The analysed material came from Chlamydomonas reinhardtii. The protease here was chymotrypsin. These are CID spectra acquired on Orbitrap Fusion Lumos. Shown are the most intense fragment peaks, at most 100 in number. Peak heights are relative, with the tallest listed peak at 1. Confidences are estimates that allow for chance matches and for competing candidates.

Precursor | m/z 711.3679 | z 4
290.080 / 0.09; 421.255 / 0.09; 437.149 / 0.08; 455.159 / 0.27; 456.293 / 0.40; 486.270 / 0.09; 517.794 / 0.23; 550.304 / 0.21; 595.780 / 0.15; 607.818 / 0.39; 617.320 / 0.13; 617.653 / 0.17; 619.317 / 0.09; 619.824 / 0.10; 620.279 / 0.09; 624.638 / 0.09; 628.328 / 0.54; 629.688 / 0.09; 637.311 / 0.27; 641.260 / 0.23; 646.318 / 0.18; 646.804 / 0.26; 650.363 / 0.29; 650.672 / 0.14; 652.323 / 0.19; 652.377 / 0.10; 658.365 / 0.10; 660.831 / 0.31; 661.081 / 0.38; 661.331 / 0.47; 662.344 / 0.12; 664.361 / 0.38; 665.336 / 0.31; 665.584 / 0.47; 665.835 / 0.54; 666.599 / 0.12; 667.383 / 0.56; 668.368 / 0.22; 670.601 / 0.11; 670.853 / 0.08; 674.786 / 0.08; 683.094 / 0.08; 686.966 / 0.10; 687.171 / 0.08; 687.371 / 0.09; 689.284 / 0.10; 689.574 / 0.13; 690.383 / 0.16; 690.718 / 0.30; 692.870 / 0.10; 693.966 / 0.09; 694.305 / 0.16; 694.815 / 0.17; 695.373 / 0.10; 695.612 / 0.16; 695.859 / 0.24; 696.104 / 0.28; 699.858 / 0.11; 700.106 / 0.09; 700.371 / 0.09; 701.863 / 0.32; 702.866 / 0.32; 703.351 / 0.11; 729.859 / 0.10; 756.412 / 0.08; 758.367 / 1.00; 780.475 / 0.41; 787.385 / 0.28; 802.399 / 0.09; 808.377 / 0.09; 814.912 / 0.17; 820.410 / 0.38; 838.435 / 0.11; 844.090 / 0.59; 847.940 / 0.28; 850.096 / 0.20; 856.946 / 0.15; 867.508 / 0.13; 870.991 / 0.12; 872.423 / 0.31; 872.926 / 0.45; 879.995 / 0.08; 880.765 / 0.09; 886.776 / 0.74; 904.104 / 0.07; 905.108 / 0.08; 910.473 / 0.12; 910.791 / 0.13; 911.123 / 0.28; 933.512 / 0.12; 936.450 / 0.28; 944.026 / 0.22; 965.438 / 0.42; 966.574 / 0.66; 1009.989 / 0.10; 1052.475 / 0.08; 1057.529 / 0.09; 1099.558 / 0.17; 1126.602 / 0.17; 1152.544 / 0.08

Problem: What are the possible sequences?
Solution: LAQAVRQGFQDIGANSIKM(+15.99)AREM(+15.99)LY [0.90]

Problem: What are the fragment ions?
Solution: y10^2 637.311, y12^2 729.859, y13^2 758.367, y14^2 814.912, y15^2 872.423, y16^2 936.450, y16^3 624.638, y17^2 1009.989, y20^3 787.385, y21^3 820.410, y22^3 844.090, y23^3 886.776, y23^4 665.336, y24^4 683.094, b9^2 486.270, b10^2 550.304, b11^2 607.818, b12^2 664.361, b13^2 692.870, b23^3 850.096, y23^4 isotope 665.584, y23^4 2nd isotope 665.835, y15^2 isotope 872.926